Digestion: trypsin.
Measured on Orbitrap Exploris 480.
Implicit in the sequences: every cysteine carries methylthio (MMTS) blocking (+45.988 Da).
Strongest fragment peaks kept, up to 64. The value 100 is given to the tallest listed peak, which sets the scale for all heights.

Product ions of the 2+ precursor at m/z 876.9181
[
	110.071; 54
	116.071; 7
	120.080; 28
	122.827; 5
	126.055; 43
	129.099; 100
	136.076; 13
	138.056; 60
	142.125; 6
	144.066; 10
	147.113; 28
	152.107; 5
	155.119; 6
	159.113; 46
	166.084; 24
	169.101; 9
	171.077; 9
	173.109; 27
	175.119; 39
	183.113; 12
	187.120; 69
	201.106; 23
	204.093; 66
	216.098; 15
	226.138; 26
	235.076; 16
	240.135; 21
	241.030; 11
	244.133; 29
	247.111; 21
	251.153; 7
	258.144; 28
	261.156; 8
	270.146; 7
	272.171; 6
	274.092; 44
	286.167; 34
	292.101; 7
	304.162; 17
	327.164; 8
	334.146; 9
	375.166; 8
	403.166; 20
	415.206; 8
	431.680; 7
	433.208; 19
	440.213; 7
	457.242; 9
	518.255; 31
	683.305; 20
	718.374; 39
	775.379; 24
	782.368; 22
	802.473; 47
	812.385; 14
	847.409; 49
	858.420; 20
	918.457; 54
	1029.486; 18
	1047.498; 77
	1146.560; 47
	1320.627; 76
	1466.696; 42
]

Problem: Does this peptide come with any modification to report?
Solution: Yes, as follows: oxidation on M4.

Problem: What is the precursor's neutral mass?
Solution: 1751.822 Da, i.e. (m/z − 1.00728) × 2.

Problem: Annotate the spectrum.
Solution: 147.113 is y1 +K | 518.255 is y4 +NQE | 718.374 is y6 +SL | 847.409 is y7 +E | 918.457 is y8 +A | 1047.498 is y9 +E | 1146.560 is y10 +V | 1320.627 is y12 +SS | 433.208 is b4 | 258.144 is y2-H2O | 1029.486 is y9-H2O | 415.206 is b4-H2O | 159.113 is a2

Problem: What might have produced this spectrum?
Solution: SVVM(+15.99)SSVEAESLNQEK, probability 99%